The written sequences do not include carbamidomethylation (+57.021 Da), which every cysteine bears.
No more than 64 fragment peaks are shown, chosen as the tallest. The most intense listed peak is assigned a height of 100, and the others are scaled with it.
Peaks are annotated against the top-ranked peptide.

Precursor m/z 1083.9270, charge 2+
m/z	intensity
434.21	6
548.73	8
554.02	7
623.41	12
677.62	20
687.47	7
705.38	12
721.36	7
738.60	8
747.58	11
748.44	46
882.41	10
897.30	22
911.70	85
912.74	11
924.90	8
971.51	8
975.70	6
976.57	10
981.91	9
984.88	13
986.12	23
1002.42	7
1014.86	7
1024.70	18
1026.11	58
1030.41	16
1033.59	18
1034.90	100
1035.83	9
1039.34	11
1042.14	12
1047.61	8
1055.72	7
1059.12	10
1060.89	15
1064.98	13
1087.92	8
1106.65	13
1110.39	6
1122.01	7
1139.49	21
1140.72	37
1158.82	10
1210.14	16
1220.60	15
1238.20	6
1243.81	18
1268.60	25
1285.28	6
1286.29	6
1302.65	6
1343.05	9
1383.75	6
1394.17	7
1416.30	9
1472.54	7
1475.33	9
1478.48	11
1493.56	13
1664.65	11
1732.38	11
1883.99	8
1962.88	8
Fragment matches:
- 434.21: y4+
- 677.62: y6+ +EN
- 748.44: y7+ +A
- 911.70: y8+ +Y
- 1024.70: y9+ +I
- 1139.49: y10+ +D
- 623.41: b6-H2O+
- 1158.82: b12-H3PO4+
- 1472.54: b14-H2O+
- 1034.90: precursor-H3PO4++
- 912.74: y8+ iso1
Peptide: S(+79.97)SSIEGNSDADIYAENDSGR
Reliability: outside chance, 30%
Other possibilities: SSSIEGNS(+79.97)DADIYAENDSGR [outside chance, 25%]; SSS(+79.97)IEGNSDADIYAENDSGR [outside chance, 15%]; SS(+79.97)SIEGNSDADIYAENDSGR [outside chance, 15%]
Localization is not certain.
Protein match: Probable ubiquitin-conjugating enzyme E2 23 (UBC23, Q9ZVX1); Measured neutral mass: 2165.839 Da

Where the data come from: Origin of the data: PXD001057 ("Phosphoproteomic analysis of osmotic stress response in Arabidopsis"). The sample was obtained from Arabidopsis thaliana. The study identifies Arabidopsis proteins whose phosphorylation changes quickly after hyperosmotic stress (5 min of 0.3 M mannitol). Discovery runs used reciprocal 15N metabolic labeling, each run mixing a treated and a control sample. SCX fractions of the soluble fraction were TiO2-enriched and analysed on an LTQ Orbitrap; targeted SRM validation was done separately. Seedlings grown in liquid culture 10 d with 14N or 15N nitrogen; mixed 1:1 (treated/control); soluble proteins methanol/chloroform precipitated, trypsin digested, SCX fractionated, TiO2 phosphopeptide enrichment, LC-MS/MS on LTQ Orbitrap. Recorded for this sample: strain: Columbia-0; genotype: wild type; time: 10 d growth, 5 min treatment; medium: modified Murashige and Skoog liquid medium with 1% sucrose; extract: soluble fraction, phosphopeptides enriched by TiO2; fraction: SCX fraction 5. The mass spectrometer was LTQ Orbitrap. Fragment masses are of low resolution, good to about 0.5 m/z.